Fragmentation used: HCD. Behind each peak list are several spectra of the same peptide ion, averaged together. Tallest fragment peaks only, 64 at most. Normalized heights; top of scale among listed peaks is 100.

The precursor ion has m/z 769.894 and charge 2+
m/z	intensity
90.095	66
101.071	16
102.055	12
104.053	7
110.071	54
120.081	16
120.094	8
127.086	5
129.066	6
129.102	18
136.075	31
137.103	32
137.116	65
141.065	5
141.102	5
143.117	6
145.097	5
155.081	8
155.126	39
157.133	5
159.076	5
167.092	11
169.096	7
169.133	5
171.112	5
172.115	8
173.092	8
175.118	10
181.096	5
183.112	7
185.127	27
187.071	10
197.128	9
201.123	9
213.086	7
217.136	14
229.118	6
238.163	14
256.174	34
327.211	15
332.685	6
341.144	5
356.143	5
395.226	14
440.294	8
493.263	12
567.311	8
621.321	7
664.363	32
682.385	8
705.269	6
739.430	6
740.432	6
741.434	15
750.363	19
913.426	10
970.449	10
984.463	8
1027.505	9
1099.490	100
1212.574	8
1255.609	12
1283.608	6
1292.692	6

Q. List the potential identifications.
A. IDR(+10.01)PEEYADIATK(+8.01), near certain

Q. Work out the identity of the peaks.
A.
102.06  imm. E
136.08  imm. Y
137.12  y1-H2O
155.13  y1
201.12  a2
229.12  b2
238.16  y2-H2O
256.17  y2
327.21  y3
356.14  internal-PEE
395.23  b3
440.29  y4
621.32  b5
705.27  internal-PEEYAD
750.36  b6
913.43  b7
984.46  b8
1099.49  b9
1212.57  b10
1255.61  a11
1283.61  b11

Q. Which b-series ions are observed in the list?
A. b2, b3, b5, b6, b7, b8, b9, b10 and b11.

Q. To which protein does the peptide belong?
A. UPF0227 protein YcfP (ycfP, P0A8E1), residues 102 to 114.

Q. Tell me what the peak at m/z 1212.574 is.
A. That peak, m/z 1212.574, is b10: the first 10 residues (IDRPEEYADI), charge 1+.